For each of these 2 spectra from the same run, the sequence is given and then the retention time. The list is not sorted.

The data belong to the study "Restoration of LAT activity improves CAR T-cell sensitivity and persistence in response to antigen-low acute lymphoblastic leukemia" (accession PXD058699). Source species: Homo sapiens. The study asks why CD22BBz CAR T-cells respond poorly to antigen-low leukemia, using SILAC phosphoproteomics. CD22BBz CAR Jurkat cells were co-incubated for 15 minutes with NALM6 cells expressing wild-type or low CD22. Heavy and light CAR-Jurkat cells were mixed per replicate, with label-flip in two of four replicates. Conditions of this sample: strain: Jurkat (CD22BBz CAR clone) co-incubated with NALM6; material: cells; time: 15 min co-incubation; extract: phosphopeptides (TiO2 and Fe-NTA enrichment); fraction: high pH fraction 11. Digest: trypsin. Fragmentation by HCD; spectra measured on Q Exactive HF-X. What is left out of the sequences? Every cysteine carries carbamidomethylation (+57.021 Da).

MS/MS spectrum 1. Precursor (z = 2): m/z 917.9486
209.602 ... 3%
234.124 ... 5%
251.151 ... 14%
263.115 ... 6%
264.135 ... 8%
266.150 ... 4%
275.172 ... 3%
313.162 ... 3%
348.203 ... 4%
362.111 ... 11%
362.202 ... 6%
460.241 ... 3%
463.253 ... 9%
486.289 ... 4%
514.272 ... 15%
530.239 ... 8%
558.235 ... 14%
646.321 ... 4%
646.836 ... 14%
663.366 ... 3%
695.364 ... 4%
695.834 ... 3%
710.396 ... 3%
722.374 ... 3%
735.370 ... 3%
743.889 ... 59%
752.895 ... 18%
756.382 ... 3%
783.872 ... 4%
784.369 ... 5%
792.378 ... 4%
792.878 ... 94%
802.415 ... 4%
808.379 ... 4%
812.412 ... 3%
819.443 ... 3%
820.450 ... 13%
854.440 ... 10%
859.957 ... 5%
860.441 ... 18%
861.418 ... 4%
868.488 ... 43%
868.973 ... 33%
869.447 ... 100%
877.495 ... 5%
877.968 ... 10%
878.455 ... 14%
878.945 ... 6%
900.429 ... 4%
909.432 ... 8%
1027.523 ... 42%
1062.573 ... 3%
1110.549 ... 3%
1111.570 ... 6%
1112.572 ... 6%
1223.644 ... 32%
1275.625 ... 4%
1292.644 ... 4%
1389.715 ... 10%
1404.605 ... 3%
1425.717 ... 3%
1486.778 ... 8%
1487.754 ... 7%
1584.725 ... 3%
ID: LHPPS(ph)PVPQGVCPAHR(+6)
Est. probability: 99%
Runners-up: n/a
Matched peaks: 792.878: y14++; 743.889: y14-H3PO4++; 1027.523: y9; 1223.644: y11; 558.235: internal PPS(ph)PV; 251.151: b2; 646.836: y12-H3PO4++; 362.111: internal PPS(ph); 1389.715: y13-H3PO4; 1486.778: y14-H3PO4; 909.432: parent-NH3++; 784.369: y14-NH3++; 802.415: y7; 348.203: b3; 695.364: y13-H3PO4++; 486.289: y4; 808.379: b7; 646.321: y5; 783.872: y14-H2O++; 812.412: y15-H3PO4++; 710.396: b7-H3PO4
Elution time: 52.3 minutes

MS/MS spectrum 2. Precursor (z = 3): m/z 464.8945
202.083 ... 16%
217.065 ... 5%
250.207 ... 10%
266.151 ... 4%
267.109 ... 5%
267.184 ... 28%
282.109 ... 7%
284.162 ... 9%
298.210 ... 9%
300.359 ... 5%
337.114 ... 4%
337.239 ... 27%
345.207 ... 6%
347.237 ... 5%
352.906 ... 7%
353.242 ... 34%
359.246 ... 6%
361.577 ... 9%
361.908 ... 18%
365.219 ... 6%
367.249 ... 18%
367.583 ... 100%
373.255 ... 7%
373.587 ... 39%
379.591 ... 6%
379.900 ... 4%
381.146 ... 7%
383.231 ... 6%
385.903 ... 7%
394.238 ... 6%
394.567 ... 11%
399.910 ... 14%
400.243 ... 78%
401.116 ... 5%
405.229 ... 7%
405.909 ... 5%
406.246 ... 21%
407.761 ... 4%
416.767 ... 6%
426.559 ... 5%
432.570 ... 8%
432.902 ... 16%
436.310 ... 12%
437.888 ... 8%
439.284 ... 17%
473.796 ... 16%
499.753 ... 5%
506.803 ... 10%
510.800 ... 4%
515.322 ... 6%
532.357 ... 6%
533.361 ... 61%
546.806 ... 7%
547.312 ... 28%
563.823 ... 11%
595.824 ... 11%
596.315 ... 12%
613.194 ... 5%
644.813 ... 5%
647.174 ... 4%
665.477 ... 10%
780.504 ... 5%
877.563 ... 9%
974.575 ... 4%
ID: SNM(ox)S(ph)PDK(+4)PVSVK(+4)
Est. probability: 99%
Runners-up: n/a
Matched peaks: 533.361: y5; 547.312: y10-H3PO4++; 267.184: y5++; 337.239: y3; 439.284: y8++; 473.796: y9-H3PO4++; 202.083: b2; 436.310: y4; 665.477: y6; 250.207: y2; 877.563: y8; 284.162: internal PVS; 345.207: internal PDK(+4); 383.231: internal PVSV; 644.813: y11-NH3++; 780.504: y7; 266.151: internal PVS-H2O
Elution time: 29.4 minutes